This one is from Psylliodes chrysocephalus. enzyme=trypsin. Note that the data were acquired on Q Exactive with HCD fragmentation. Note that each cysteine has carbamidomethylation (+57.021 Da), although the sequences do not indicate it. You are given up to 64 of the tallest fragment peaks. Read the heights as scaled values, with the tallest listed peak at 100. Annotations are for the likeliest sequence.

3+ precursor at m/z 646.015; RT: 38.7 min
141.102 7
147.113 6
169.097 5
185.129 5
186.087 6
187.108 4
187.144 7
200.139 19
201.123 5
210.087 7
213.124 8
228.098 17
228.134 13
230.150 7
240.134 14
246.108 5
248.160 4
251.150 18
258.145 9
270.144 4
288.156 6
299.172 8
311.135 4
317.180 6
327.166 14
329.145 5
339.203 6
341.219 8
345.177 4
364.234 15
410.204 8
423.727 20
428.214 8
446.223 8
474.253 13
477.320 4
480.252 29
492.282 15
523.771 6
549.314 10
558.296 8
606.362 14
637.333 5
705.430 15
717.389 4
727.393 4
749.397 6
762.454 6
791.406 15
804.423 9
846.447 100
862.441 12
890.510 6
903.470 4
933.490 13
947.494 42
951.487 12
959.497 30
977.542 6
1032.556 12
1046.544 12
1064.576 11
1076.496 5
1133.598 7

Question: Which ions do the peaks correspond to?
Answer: y1 +K (147.113); y2 +T (248.160); y4 +PF (492.282); y7 +GNQ (791.406); y8 +A (862.441); y9 +P (959.497); y9 2+ (480.252); y10 2+ +S (523.771); b2 +LH (251.150); b3 +I (364.234); b4 +I (477.320); b5 +E (606.362); b6 +V (705.430); b7 +G (762.454); b8 +Q (890.510); b9 +S (977.542); y2-H2O (230.150); y17-NH3 2+ (903.470)

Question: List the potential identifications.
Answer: LHIIEVGQSPAGNQPFTK
Probability correct: 0.99
Could also be: -
Further peaks fit a co-eluting peptide: ASSVTPAEGLFGR [z=2] - b3 (246.108); b4 (345.177); b5 (446.223); y5 (549.314); y7 (749.397); y8 (846.447); y9 (947.494); y11 (1133.598)